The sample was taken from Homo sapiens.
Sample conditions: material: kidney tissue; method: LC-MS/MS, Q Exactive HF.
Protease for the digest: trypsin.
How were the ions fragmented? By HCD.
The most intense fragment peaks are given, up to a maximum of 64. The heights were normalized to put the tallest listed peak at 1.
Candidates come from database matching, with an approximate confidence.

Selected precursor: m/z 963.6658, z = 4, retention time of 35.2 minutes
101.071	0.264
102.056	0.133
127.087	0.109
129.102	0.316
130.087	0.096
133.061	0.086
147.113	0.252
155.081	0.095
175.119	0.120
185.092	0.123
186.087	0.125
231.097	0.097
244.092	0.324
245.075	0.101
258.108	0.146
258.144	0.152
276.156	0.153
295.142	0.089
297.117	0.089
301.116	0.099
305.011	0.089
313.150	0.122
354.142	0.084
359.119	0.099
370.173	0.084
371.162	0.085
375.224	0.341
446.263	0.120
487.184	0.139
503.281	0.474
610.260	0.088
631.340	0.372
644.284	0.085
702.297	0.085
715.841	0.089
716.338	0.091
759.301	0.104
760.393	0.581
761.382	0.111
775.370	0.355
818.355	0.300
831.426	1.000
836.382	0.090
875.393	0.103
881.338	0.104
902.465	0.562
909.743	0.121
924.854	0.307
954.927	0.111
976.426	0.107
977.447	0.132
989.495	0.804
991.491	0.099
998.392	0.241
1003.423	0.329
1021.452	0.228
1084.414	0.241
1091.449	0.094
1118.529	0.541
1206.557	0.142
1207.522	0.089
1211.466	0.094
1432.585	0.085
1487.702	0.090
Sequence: ETPWHGQGQGQDQDQDQDQGQGPSQESAAEQGAVEK picked at isotope +1 70%; or ETPWHGQGQGQ(deam)DQDQDQDQGQGPSQESAAEQGAVEK 10%; or something unlisted 20%
Peaks accounted for (best match):
  831.426 y8
  989.495 y10
  760.393 y7
  902.465 y9
  1118.529 y11
  503.281 y5
  631.340 y6
  375.224 y3
  1003.423 b9-H2O
  244.092 int(QD)
  129.102 y1-H2O
  818.355 b7-H2O
  101.071 imm(Q)
  147.113 y1
  1021.452 b9
  276.156 y2
  258.144 y2-H2O
  258.108 int(QE)
  102.056 a1
  186.087 int(GQ)
  185.092 int(PS)
  313.150 int(PSQ)
  446.263 y4
  127.087 int(GP-CO)
  875.393 b8-H2O
  301.116 int(GQD)
  359.119 int(DQD)
  231.097 b2
  130.087 y1-NH3
  155.081 int(GP)
  716.338 y14++ iso1
  1487.702 y15
  836.382 b7
  295.142 int(PSQ-H2O)
  1207.522 y34+++
  715.841 y14++
  1432.585 b13-NH3
  370.173 int(QGPS)